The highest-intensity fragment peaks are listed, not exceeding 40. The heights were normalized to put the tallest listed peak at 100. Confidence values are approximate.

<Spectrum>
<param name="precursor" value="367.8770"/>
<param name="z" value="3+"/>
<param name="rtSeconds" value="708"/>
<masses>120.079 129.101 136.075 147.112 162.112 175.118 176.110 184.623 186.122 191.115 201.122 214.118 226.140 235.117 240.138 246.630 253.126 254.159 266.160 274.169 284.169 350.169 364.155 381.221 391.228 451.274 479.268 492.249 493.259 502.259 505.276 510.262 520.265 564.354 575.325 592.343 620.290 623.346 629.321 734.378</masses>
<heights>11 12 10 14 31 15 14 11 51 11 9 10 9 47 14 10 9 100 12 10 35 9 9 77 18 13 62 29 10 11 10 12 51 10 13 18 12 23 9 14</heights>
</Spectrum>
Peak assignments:
147.112  y1
284.169  y2
381.221  y3
191.115  y3²⁺
510.262  y4
623.346  y5
254.159  b2
176.110  b3²⁺
479.268  b4
240.138  b4²⁺
129.101  y1-H2O
266.160  y2-H2O
492.249  y4-H2O
246.630  y4-H2O²⁺
734.378  y6-NH3
575.325  b5-NH3
451.274  a4
235.117  int. PH
Rank 1: RPPQIEPHK
Match confidence: 0.99
Mass error: +0.1 ppm; Matched intensity: 60%; Backbone bonds with an ion: 7 of 8; Order not shown by the fragments: R1-P2

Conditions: enzyme=trypsin. For these measurements the instrument was Orbitrap Exploris 480 and fragmentation was done by HCD.